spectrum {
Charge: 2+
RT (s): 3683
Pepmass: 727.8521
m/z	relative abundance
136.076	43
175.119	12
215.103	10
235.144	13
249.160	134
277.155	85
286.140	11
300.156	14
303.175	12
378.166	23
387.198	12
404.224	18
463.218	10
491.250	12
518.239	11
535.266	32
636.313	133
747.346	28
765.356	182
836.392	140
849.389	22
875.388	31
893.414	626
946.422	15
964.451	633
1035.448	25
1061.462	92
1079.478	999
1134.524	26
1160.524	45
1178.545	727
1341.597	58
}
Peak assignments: 136.076 = immonium Y; 175.119 = y1; 215.103 = VD internal; 249.160 = a2; 277.155 = b2; 286.140 = VDA internal; 303.175 = y2; 378.166 = YVD internal; 387.198 = y3-NH3; 404.224 = y3; 491.250 = b4; 518.239 = y4-NH3; 535.266 = y4; 636.313 = y5; 747.346 = y6-H2O; 765.356 = y6; 836.392 = y7; 893.414 = y8; 964.451 = y9; 1061.462 = y10-H2O; 1079.478 = y10; 1178.545 = y11
Plausible peptides:
#1 LYVDAGAETMTQR [very strong]
Calculated mass: 1453.6871 Da; Error: +1.7 ppm; Cleavages seen: 11 of 12; Taxon: Mus musculus; Termini: one end was not made by the enzyme; Residues whose order the peaks leave open: L1-Y2

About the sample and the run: Sample species: Mus musculus. This study follows the proteome of the mouse mandible (dentary) through post-mortem time to see which cellular pathways persist or change after death. Dentaries from adult male mice kept at 21 °C after death were collected at 1, 3, 6, 24, 96, 168 and 720 h post-mortem, with three or four dentaries per time point, and compared by label-free spectral counting. Conditions of this sample: strain: CBB6F1; material: mandible (dentary); genotype: wild type; treatment: post-mortem at 21 °C; time: 24 h post-mortem. Proteolytic enzyme: trypsin. Instrument | Q Exactive.